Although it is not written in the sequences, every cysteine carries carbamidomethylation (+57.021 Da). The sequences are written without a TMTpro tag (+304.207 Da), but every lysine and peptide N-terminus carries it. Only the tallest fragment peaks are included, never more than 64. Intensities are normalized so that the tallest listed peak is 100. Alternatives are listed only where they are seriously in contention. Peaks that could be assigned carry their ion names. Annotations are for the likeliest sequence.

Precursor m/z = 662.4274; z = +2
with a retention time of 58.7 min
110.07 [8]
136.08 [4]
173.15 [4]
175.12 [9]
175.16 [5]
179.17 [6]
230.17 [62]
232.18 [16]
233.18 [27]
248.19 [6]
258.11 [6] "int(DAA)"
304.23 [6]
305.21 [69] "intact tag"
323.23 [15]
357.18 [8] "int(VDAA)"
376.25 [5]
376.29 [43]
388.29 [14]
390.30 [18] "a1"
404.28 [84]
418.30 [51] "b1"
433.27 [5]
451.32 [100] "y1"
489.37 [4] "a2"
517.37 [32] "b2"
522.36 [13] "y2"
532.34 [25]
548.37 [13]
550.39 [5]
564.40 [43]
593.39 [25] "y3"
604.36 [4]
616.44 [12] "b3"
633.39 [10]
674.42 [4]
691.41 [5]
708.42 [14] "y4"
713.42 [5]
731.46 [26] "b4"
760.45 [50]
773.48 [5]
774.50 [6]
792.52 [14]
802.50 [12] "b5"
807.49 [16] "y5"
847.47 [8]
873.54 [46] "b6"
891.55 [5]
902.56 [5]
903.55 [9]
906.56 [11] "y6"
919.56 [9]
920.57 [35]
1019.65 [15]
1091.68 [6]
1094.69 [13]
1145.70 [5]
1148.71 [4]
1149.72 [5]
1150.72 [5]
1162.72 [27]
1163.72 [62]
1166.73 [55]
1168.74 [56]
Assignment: LVVDAAK
Confidence: very strong
PTMs: only the fixed ones
Theoretical neutral mass: 1322.8419 Da
Mass error: -1.2 ppm
Explained intensity: 36%
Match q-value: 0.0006
Protein match: Arf-GAP with coiled-coil, ANK repeat and PH domain-containing protein 2 (ACAP2, Q15057)
Position in protein: 227-233
Residues the ladder does not order: none

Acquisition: Conditions of this sample: organism: Homo sapiens; influenza A virus; strain: A549; material: cells; fraction: F13. The sample was digested using trypsin. Ion dissociation was performed by HCD.